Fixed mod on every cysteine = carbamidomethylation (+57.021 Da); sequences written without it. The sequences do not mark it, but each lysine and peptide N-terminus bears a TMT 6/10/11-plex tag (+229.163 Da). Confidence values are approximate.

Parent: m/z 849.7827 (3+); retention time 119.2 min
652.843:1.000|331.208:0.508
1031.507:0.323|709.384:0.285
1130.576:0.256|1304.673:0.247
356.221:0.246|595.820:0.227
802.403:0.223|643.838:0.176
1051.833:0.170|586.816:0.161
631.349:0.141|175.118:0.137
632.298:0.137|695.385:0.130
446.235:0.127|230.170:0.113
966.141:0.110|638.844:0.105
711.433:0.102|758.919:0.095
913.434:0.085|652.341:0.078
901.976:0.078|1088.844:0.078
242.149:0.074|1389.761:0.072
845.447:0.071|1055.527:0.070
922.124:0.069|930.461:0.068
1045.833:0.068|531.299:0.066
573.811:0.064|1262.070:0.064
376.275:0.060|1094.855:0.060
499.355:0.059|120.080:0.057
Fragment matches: 175.12 -> y1 +R; 331.21 -> y3 +GV; 446.24 -> y4 +N(+0.98); 632.30 -> y6 +GE; 802.40 -> y8 +GI; 930.46 -> y9 +Q; 1031.51 -> y10 +T; 1130.58 -> y11 +V; 499.36 -> b2 +IR; 711.43 -> b4 +PD; 356.22 -> b4++; 595.82 -> b9++; 1304.67 -> b10 +N; 652.84 -> b10++; 709.38 -> b11++ +I; 758.92 -> b12++ +V; 901.98 -> b15++ +TQG; 913.43 -> y9-NH3; 586.82 -> b9-H2O++; 643.84 -> b10-H2O++; 120.08 -> Imm-F; 230.17 -> intact tag
Best hit: IRPDGSSFTNIVTQGIGEN(+0.98)GVR
Confidence in the match: almost certain, 99%
Mods: deamidation on N19
Mass error: -1.1 ppm
Matched intensity: 75%
Backbone bonds with an ion: 13 of 21
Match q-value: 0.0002
Source protein: EGF-like domain-containing protein (LRP2, A0ABI8A380)
Residues: 2128-2149
Taxon: Felis catus
Measured neutral mass: 2546.326 Da

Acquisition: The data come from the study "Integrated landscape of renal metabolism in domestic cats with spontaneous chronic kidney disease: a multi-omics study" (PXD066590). Sample origin: Felis catus. Conditions of this sample: material: kidney medulla. For digestion, trypsin was used. The measurements were made on Orbitrap Fusion Lumos.